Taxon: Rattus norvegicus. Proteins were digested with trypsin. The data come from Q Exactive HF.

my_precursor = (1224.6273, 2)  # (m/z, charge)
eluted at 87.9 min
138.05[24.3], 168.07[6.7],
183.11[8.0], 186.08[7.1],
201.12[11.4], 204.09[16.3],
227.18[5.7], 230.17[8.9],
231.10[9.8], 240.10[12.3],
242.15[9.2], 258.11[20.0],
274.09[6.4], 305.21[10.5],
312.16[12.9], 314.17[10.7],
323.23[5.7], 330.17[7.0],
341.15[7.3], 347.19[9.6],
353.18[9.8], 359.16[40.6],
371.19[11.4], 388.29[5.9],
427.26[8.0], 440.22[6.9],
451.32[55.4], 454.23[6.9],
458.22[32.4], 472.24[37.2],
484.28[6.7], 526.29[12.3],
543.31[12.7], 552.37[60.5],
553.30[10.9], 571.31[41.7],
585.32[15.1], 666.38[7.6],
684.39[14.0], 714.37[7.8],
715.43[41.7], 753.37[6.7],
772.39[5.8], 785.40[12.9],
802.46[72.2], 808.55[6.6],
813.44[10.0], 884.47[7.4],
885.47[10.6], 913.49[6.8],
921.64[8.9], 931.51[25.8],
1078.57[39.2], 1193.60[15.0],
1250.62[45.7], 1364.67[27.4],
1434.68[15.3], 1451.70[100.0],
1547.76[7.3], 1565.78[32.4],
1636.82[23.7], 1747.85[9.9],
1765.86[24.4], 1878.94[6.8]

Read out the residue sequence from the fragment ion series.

The precursor appears at m/z 1224.6273 with charge 2+; its neutral mass is 2447.240 Da.

In the y series, reading runs from the C-terminus and begins at water plus a proton (19.018):
y1 451.32: +432.30 = K(+304.21)
y2 552.37: +101.05 = T
y3 715.43: +163.06 = Y
y4 802.46: +87.03 = S
y5 931.51: +129.05 = E
y6 1078.57: +147.06 = F
y7 1193.60: +115.03 = D
y8 1250.62: +57.02 = G
y9 1364.67: +114.05 = N
y10 1451.70: +87.03 = S
The gap from the last y ion to the whole peptide (MH+) is 996.55, which corresponds to an unread stretch

For the b series, read from the N-terminus and start from a proton (1.007):
b2 201.12: +200.11 = a gap that could be L/I + S, or T + V
b3 330.17: +129.05 = E
b4 458.22: +128.05 = Q
b5 571.31: +113.09 = L/I
b6 684.39: +113.08 = L/I
b7 813.44: +129.05 = E
b8 884.47: +71.03 = A

Between the cleavages of b 884.47 and y 1451.70, by the precursor mass: 113.08 = L/I

These singly charged ions give only part of the sequence: [gap 200.11]EQLLEALSNGDFESYTK[TMTpro]. I and L are not distinguished.

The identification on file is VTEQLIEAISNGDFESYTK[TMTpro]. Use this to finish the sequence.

200.11: VT, 200.116 by calculation
Calculated mass 2447.239 Da; observed 2447.240 Da.

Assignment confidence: firm
Fragment matches:
- y1+, 451.32
- y2+, 552.37
- y3+, 715.43
- y4+, 802.46
- y5+, 931.51
- y6+, 1078.57
- y7+, 1193.60
- y8+, 1250.62
- y9+, 1364.67
- y10+, 1451.70
- b2+, 201.12
- b3+, 330.17
- b4+, 458.22
- b5+, 571.31
- b6+, 684.39
- b7+, 813.44
- b8+, 884.47
- y5-H2O+, 913.49
- y10-NH3+, 1434.68
- y11-NH3+, 1547.76
- y13-NH3+, 1747.85
- b2-H2O+, 183.11
- b3-H2O+, 312.16
- b4-H2O+, 440.22
- b5-H2O+, 553.30
- b6-H2O+, 666.38
- a5+, 543.31
- LI internal, 227.18
- TE internal, 231.10
- EQ-H2O internal, 240.10
- QL internal, 242.15
- EQ internal, 258.11
- IEA internal, 314.17
- TEQ-H2O internal, 341.15
- EQL-H2O internal, 353.18
- TEQ internal, 359.16
- EQL internal, 371.19
- LIEA internal, 427.26
- TEQL internal, 472.24
- EQLI internal, 484.28
- whole tag, 305.21